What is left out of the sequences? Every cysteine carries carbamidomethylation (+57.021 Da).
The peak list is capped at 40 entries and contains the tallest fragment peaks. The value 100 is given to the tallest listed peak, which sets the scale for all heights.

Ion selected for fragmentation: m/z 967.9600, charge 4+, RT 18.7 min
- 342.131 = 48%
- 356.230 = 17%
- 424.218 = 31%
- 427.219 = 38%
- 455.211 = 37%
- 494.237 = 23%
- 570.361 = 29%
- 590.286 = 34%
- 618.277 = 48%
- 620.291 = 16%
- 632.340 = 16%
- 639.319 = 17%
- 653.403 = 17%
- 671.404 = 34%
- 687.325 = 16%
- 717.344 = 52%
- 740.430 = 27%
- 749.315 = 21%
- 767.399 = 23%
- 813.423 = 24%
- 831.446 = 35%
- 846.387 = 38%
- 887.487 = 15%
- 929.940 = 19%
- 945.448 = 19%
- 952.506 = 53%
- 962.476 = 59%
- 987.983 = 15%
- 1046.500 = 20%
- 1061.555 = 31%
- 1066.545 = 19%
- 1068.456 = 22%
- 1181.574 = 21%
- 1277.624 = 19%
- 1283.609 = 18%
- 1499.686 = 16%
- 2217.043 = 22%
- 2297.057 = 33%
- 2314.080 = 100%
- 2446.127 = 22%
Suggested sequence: KQVTLTCMVTDFMPEDIYVEWTNN(deam)GKTELNYK
Reliability: low, 60%
Alternative assignments: KQVTLTCMVTDFMPEDIYVEWTN(deam)NGKTELNYK (very low, 25%)
The site of the modification is ambiguous.
Neutral mass: 3867.811 Da
Fragment assignments for the first candidate:
342.13	internal PED
356.23	b3
424.22	y3
455.21	internal PEDI
570.36	b5
618.28	internal PEDIY
639.32	b11(2+)
653.40	b6-H2O
671.40	b6
717.34	internal PEDIYV
767.40	y6
813.42	b7-H2O
831.45	b7
945.45	b8-NH3
952.51	y8
962.48	b8
1061.56	b9
1181.57	y10
1277.62	b11
2217.04	y18
2297.06	y19-NH3
2314.08	y19

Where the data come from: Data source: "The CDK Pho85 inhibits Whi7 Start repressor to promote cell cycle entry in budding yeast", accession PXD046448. This sample is of Saccharomyces cerevisiae origin. Recorded for this sample: genotype: wild type. The digesting enzyme was trypsin.